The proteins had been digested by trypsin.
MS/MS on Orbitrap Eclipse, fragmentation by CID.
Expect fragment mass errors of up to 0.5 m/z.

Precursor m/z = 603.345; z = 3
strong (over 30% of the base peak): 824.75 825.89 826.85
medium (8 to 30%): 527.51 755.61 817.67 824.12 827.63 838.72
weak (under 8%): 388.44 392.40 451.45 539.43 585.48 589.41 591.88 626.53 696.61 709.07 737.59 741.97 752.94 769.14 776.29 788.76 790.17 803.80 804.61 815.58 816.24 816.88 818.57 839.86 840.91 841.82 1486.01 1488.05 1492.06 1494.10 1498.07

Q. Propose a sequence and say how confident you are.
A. (+304.21)-SFSEFGK(+304.21)LER - confident

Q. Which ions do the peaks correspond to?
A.
y6^2 527.51
b7^2 696.61
y9^2 709.07
b8^2 752.94
b4 755.61
b9^2 817.67

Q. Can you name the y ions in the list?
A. y6 and y9.